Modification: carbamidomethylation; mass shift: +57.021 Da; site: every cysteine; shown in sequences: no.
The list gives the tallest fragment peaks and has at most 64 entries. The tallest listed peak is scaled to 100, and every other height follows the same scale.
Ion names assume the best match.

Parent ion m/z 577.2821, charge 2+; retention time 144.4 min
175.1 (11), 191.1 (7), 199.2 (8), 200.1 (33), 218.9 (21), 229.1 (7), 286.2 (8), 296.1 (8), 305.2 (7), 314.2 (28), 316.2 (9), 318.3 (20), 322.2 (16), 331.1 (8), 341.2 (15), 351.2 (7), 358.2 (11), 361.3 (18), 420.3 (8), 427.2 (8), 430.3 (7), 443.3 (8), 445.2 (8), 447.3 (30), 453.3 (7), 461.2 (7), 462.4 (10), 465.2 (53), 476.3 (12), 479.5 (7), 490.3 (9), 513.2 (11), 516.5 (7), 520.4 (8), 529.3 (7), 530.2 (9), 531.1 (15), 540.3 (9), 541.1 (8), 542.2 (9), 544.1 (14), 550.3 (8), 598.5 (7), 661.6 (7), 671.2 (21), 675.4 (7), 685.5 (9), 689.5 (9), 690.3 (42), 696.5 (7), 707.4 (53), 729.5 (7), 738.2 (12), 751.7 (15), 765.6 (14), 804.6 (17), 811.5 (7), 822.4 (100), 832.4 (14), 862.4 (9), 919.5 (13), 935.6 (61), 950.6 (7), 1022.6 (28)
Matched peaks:
318.3 → y3
465.2 → y4
707.4 → y6
822.4 → y7
935.6 → y8
1022.6 → y9
447.3 → b4
950.6 → b8
690.3 → y6-17
314.2 → b3-18
191.1 → a2
689.5 → b6 or y6-18
Match: MSIDEIFNGK - 0.99
PTMs: none
Error: +1.0 ppm
Share of listed intensity explained: 45%

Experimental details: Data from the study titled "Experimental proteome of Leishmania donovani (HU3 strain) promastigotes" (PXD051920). Organism(s): Leishmania donovani. Conditions of this sample: strain: HU3; material: promastigote cells; time: mid-logarithmic growth phase; medium: RPMI with 10% fetal bovine serum and hemin. Protease: trypsin. The mass spectrometer was LTQ Orbitrap Velos. MS2 resolution: low (0.5 m/z tolerance).